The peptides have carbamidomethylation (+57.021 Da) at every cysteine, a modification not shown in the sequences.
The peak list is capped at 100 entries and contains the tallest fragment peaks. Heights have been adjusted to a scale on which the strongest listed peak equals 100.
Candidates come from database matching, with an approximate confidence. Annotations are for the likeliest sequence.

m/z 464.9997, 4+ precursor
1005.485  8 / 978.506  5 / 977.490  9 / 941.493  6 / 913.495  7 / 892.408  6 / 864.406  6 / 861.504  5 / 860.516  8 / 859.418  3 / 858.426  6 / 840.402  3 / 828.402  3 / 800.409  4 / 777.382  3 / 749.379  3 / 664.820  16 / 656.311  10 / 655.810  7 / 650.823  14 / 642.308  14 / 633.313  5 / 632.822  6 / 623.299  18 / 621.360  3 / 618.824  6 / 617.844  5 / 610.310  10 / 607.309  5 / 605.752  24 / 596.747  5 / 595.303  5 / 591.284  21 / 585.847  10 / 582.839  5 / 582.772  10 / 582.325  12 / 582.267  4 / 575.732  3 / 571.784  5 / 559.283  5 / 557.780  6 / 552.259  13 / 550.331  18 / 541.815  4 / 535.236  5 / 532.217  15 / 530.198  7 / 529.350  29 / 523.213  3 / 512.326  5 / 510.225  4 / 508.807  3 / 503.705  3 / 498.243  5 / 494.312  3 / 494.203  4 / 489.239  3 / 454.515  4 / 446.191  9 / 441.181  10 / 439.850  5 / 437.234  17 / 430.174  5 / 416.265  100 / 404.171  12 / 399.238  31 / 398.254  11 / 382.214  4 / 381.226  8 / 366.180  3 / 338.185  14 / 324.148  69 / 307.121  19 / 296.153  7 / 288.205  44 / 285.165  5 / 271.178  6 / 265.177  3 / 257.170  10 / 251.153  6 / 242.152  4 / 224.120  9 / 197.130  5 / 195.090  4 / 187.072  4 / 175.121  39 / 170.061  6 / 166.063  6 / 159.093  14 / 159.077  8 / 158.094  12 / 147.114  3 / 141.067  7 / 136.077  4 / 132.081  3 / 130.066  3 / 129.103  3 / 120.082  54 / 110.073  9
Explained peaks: 175.121 = y1 | 288.205 = y2 | 416.265 = y3 | 529.350 = y4 | 265.177 = y4^2 | 508.807 = y8^2 | 582.325 = y9^2 | 617.844 = y10^2 | 324.148 = b2 | 437.234 = b3 | 552.259 = b4 | 623.299 = b5 | 591.284 = b10^2 | 664.820 = b11^2 | 158.094 = y1-NH3 | 271.178 = y2-NH3 | 398.254 = y3-H2O | 399.238 = y3-NH3 | 512.326 = y4-NH3 | 585.847 = y10-CH4SO^2 | 582.772 = b10-NH3^2 | 655.810 = b11-H2O^2 | 656.311 = b11-NH3^2 | 296.153 = a2 | 595.303 = a5 | 159.077 = int DA-CO | 187.072 = int DA | 242.152 = int LQ | 251.153 = int HL | 366.180 = int HLD | 110.073 = imm H | 120.082 = imm F | 159.093 = imm W
Assignment: WHLDAAM[Oxidation]RPSFLQLR
Chance of being right: 99%
Also possible: none found
Mods: oxidation on M7 | Elemental formula: C84H129N25O21S | Monoisotopic mass: 1855.9516 Da | Explained intensity: 58% | Cleavages seen: 11 of 14 | Protein: Tyrosine-protein kinase CSK (CSK, P41240) | Position in protein: 423-437 | Organism: Homo sapiens | Residues whose order the peaks leave open: W1-H2, R8-S10

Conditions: Taxon: Homo sapiens. MS2 fragmentation method: HCD.